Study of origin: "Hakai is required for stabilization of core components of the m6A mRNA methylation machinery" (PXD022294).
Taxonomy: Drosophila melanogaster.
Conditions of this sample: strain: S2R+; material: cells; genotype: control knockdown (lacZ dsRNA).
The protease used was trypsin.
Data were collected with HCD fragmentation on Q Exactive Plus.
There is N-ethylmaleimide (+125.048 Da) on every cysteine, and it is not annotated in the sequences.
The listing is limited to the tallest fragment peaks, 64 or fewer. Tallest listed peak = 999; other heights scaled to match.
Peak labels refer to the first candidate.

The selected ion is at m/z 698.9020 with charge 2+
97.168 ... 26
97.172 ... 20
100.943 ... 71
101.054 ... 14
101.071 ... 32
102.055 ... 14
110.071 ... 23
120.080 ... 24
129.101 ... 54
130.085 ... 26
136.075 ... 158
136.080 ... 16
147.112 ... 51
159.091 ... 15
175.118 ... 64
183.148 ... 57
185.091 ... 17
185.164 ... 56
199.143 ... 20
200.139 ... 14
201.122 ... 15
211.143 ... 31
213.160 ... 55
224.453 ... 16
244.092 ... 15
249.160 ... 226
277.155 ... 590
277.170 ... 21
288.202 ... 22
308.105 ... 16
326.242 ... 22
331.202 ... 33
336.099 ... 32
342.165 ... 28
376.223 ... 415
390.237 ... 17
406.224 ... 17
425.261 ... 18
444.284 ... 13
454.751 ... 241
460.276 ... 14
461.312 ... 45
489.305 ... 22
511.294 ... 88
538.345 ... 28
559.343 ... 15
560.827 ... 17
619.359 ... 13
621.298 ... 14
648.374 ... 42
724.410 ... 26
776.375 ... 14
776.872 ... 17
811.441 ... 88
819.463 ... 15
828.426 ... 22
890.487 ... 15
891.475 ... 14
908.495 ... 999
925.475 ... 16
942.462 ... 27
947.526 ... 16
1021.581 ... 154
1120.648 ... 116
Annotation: y8 = 908.495, b2 = 277.155, b3 = 376.223, y8^2+ = 454.751, a2 = 249.160, imm. Y = 136.075, y9 = 1021.581, y10 = 1120.648, y7 = 811.441, y9^2+ = 511.294, y1 = 175.118, internal-LP-28 = 183.148, internal-LV-28 = 185.164, internal-LV = 213.160, a4 = 461.312, internal-LP = 211.143, y4 = 538.345, y6 = 724.410, imm. H = 110.071, b4 = 489.305, internal-LVL = 326.242, y2 = 288.202, y3 = 425.261, internal-PS = 185.091, y10^2+ = 560.827, y7^2+ = 406.224, y8-18 = 890.487, imm. E = 102.055, internal-PSGELH = 621.298, y8-17 = 891.475
Proposed peptide: YLVLPSGELHIR (confidence 0.99)
Modified residues: none; Molecular formula: C65H105N17O17; Precursor mass error: +1.4 ppm; Bond coverage: 9 of 11; Stretches of unproven order: Y1-L2, G7-E8